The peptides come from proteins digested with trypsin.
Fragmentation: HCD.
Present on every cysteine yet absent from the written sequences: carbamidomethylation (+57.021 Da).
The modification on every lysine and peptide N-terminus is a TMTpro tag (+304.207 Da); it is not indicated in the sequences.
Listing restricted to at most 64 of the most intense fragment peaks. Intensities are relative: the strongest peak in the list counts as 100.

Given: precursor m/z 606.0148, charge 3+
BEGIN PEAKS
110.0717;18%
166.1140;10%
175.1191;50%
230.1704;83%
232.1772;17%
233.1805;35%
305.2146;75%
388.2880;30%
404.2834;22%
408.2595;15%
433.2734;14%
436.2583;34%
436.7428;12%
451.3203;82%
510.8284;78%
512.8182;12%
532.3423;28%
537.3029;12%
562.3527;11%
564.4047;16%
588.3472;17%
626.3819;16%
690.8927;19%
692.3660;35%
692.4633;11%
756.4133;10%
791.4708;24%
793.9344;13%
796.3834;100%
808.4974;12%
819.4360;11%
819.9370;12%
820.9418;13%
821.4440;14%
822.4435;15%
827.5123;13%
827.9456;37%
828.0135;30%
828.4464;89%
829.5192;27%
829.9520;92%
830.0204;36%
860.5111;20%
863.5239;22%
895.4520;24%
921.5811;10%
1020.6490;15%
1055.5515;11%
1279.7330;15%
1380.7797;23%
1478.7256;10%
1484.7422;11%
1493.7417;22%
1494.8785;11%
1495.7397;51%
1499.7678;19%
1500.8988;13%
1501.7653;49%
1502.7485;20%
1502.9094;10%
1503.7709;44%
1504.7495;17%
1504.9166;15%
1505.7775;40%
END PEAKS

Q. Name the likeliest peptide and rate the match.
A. MTSGDVLSNRK
Estimated confidence: 99%

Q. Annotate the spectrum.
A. 305.21: tag ion, 408.26: a(1), 436.26: b(1), 451.32: y(1), 510.83: y(6)^2, 537.30: b(2), 690.89: y(10)^2, 791.47: y(4)-NH3, 796.38: b(5), 808.50: y(4), 895.45: b(6), 921.58: y(5), 1020.65: y(6), 1279.73: y(9), 1380.78: y(10)